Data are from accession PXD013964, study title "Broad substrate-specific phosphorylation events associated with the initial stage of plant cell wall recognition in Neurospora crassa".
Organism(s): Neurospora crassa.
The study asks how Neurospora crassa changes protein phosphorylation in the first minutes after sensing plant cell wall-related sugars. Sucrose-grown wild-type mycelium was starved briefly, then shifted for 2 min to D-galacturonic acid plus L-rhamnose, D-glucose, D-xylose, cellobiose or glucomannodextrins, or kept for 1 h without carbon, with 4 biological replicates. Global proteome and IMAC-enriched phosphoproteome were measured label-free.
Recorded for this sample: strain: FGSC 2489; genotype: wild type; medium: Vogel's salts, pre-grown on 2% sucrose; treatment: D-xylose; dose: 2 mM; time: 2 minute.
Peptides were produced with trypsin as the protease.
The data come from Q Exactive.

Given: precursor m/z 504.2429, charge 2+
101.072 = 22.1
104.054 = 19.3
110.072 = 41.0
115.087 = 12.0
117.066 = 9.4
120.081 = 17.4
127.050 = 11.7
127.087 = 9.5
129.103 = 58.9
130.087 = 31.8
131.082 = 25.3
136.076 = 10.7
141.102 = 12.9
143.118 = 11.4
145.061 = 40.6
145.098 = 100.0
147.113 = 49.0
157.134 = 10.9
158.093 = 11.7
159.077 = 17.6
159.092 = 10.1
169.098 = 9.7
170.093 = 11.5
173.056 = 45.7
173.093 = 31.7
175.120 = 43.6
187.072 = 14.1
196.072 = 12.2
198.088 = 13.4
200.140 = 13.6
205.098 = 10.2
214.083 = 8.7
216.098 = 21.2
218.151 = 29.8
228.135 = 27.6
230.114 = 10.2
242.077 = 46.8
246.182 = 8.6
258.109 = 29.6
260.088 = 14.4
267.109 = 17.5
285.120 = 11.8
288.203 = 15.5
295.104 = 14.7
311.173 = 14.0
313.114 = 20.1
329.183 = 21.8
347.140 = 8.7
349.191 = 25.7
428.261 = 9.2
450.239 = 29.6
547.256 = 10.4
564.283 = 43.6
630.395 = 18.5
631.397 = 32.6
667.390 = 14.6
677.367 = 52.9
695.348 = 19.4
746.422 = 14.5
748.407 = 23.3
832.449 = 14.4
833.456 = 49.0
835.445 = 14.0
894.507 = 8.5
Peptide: N[Deamidated]GSALNTMAK (very high, 98%)
Modified residues: deamidation on N1
Chemical formula: C40H70N12O16S
Calculated monoisotopic mass: 1006.4753 Da
Share of listed intensity explained: 44%
Protein match: Aconitate hydratase, mitochondrial (tca-3, Q7S4W0)
Protein positions: 771-780
Protein's organism: Neurospora crassa
Precursor neutral mass: 1006.471 Da
Ions assigned: y1 +K (147.113); y2 +A (218.151); y3 +M (349.191); y4 +T (450.239); y5 +N (564.283); y6 +L (677.367); y7 +A (748.407); b2 +N[Deamidated]G (173.056); b3 +S (260.088); y1-H2O (129.103); y1-NH3 (130.087); y2-H2O (200.140); y5-NH3 (547.256); b3-H2O (242.077); b4-H2O (313.114); a2 (145.061); internal-GSA-H2O (198.088); internal-GSA (216.098); internal-LNT-H2O (311.173); internal-LNT (329.183); internal-NTM (347.140); imm. M (104.054)